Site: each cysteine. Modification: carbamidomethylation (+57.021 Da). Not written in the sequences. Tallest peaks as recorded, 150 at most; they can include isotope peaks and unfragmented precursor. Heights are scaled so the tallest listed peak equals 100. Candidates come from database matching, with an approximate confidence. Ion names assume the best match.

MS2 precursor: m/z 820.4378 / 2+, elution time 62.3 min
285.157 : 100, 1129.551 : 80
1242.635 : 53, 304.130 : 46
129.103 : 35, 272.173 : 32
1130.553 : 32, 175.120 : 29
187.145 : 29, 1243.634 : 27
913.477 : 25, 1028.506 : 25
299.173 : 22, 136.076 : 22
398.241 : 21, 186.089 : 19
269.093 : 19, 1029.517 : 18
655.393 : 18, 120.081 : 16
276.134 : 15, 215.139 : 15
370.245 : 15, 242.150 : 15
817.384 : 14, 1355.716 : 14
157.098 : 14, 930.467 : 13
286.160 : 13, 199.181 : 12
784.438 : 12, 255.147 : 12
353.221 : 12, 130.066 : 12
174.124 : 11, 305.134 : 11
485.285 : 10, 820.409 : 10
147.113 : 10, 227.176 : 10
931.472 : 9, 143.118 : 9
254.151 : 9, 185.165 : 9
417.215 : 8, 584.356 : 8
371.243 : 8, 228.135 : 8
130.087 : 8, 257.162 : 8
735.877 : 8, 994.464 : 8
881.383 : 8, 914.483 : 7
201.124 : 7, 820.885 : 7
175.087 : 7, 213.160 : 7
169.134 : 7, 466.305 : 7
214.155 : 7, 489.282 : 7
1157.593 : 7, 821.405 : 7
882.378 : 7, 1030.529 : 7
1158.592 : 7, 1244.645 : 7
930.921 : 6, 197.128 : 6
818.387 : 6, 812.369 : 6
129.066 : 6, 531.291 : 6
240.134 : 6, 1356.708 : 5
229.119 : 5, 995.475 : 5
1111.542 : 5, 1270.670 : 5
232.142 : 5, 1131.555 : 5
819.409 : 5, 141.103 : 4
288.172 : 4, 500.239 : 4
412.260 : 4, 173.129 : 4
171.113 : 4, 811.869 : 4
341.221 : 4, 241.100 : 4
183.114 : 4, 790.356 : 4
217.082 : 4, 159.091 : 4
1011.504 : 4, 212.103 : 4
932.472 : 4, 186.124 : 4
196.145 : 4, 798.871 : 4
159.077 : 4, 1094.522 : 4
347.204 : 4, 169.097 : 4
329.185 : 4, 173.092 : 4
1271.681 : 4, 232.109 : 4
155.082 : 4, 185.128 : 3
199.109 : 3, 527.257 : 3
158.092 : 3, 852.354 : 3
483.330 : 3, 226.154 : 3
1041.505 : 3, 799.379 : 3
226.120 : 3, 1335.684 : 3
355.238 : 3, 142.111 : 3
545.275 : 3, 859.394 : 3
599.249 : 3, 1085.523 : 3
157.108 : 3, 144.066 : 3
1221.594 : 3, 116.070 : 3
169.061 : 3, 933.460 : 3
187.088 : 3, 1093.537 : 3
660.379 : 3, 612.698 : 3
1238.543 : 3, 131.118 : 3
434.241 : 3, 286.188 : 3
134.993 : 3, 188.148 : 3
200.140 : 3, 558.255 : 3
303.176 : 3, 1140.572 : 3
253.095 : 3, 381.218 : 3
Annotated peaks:
175.120,y1 +R
272.173,y2 +P
371.243,y3 +V
485.285,y4 +N
584.356,y5 +V
655.393,y6 +A
784.438,y7 +E
913.477,y8 +E
1028.506,y9 +D
1129.551,y10 +T
1242.635,y11 +I
1355.716,y12 +I
157.098,b2 +VG
285.157,b3 +Q
398.241,b4 +I
157.108,y1-H2O
158.092,y1-NH3
255.147,y2-NH3
1111.542,y10-H2O
381.218,b4-NH3
129.103,a2
257.162,a3
370.245,a4
143.118,int AV-CO
169.134,int VP-CO
171.113,int AV
186.089,int GQ
187.145,int IT-CO
197.128,int VP
199.181,int II-CO
214.155,int QI-CO
215.139,int IT
217.082,int TD
227.176,int II
242.150,int QI
299.173,int GQI
355.238,int QII
412.260,int GQII
188.148,int IT-CO isotope
286.160,b3 isotope
914.483,y8 isotope
1029.517,y9 isotope
1030.529,y9 2nd isotope
1130.553,y10 isotope
1131.555,y10 2nd isotope
1243.634,y11 isotope
1244.645,y11 2nd isotope
1356.708,y12 isotope
Candidates, best first:
  VGQIITDEEAVNVPR [0.99]
Modifications: none
Theoretical neutral mass: 1638.8577 Da
Mass error: +2.0 ppm
Matched intensity: 57%
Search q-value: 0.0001
Measured neutral mass: 1638.861 Da
Stretches of unproven order: V1-G2

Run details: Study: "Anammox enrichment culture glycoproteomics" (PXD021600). The study's record names Candidatus Kuenenia stuttgartensis and Candidatus Brocadia sapporoensis. Recorded for this sample: material: enrichment culture biomass. Proteins were digested with trypsin. Instrument and fragmentation method: Q Exactive, HCD.